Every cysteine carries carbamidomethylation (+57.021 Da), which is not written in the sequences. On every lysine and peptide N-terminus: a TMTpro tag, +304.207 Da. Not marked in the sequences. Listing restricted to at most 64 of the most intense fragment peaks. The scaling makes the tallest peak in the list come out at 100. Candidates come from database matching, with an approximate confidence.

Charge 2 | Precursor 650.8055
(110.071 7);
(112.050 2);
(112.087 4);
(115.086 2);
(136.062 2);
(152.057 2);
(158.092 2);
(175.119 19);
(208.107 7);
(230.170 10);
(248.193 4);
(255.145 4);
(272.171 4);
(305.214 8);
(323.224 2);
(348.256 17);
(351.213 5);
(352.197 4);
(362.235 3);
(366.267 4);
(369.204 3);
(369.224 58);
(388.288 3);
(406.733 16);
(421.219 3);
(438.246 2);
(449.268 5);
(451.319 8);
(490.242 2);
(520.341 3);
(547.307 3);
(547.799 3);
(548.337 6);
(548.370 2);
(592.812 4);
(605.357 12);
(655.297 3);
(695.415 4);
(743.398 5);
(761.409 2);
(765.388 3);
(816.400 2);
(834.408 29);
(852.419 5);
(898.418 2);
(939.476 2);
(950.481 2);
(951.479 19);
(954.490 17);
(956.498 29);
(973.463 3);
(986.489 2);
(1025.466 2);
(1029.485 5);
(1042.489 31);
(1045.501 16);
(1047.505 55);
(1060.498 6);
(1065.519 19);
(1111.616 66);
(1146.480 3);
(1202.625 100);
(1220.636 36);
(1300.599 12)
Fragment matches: 112.087: immonium R-NH3, 158.092: y(1)-NH3, 175.119: y(1), 255.145: y(2)-NH3, 272.171: y(2), 305.214: tag ion, 351.213: y(3)-H2O, 352.197: y(3)-NH3, 362.235: b(1), 369.224: y(3), 438.246: y(4)-H3PO4, 449.268: b(2), 520.341: a(3), 548.337: b(3), 605.357: b(4), 655.297: y(6)-H3PO4, 765.388: b(5), 834.408: b(6)-H3PO4, 1300.599: parent
Likeliest peptide: GSVGCS(+79.97)PPR
P(correct): 99%
PTMs: phosphorylation on S6; Mass error: -0.2 ppm; Share of listed intensity explained: 26%; Backbone bonds with an ion: 8 of 8; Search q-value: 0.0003; Neutral mass: 1299.596 Da; Stretches of unproven order: none

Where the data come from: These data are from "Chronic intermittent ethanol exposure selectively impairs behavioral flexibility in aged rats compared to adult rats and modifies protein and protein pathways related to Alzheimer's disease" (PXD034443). The sample material stems from Rattus norvegicus. Protein cleavage by trypsin. Data acquired on Q Exactive HF.